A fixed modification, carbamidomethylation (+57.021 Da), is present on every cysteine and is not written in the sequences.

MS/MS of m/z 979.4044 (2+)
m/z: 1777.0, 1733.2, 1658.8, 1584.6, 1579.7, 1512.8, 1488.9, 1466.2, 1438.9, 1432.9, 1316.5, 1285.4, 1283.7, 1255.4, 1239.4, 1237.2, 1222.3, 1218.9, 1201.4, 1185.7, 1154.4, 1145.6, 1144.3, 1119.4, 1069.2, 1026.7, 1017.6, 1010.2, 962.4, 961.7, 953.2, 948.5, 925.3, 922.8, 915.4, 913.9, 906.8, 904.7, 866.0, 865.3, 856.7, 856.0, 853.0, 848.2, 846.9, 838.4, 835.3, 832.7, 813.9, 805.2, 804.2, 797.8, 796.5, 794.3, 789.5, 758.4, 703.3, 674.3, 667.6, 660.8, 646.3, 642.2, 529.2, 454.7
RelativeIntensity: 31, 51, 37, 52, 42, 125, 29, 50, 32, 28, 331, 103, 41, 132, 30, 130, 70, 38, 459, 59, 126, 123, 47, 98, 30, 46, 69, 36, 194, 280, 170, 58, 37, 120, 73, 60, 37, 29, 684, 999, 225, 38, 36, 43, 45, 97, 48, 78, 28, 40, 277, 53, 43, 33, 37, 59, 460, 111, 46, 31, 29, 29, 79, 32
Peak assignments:
b(6)	642.2
y(6)	703.3
y(7)	804.2
y(7) iso1	805.2
y(16)++	865.3
y(8)-NH3	915.4
y(17)++	922.8
y(10)	1144.3
b(11)	1154.4
y(11)	1201.4
b(12)	1255.4
y(12)	1316.5
Putative IDs:
* NNPNSDDGPDQTPNESEK, probability 99%
Mods: none; Chemical formula: C76H116N24O37; Calculated mass: 1956.7933 Da; Protein's organism: Nephila pilipes; Measured neutral mass: 1956.794 Da

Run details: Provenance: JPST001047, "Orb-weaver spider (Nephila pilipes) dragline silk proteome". The sample was taken from Nephila pilipes. Digestion: trypsin. The spectra were recorded on LTQ Orbitrap. Fragment m/z values are accurate only to about 0.5.